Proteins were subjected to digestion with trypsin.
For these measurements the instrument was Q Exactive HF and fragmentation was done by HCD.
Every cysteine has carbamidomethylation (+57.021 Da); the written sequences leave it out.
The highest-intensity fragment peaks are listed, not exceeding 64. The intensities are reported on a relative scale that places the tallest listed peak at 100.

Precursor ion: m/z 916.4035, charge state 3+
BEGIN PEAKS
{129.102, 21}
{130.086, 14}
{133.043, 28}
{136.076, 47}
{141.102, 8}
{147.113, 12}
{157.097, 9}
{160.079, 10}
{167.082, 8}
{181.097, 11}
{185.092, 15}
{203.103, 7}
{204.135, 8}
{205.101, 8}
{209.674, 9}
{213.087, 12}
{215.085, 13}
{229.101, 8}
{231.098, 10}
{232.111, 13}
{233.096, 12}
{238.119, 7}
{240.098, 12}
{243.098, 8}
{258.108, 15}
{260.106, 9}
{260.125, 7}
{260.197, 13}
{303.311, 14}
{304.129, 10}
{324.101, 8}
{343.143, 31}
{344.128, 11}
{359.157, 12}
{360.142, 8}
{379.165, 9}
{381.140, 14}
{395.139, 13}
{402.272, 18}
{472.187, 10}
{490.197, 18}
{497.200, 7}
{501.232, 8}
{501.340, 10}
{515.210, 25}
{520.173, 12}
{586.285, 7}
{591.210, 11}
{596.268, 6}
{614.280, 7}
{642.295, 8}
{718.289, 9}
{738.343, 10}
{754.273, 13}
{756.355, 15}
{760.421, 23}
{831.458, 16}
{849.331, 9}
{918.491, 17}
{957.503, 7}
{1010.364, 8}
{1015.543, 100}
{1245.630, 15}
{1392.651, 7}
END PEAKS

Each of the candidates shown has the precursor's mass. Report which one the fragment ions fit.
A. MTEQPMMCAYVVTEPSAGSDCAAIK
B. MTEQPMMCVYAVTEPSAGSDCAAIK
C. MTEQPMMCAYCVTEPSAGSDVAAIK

Answer: C
For the b and y ions, the match counts are 7 for A, 7 for B and 13 for C.

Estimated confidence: 0.99
Annotation:
mz,ion
129.10,y1-H2O
130.09,y1-NH3
133.04,Imm-C(cam)
136.08,Imm-Y
147.11,y1
157.10,PS-CO internal
167.08,PS-H2O internal
185.09,PS internal
203.10,TE-CO internal
205.10,a2
213.09,TE-H2O internal
215.09,b2-H2O
229.10,PM internal
231.10,TE internal
232.11,CV-CO internal
233.10,b2
240.10,EQ-H2O internal
258.11,EQ internal
260.11,CV internal
260.20,y2
324.10,YC internal
344.13,b3-H2O
359.16,TEQ internal
360.14,PMM internal
395.14,CAY internal
402.27,y4
472.19,b4-H2O
490.20,b4
501.34,y5
515.21,PSAGSD internal
520.17,PMMC internal
591.21,PMMCA internal
718.29,b6
754.27,PMMCAY internal
760.42,y8
831.46,y9
849.33,b7
918.49,y10
1015.54,y11
1245.63,y13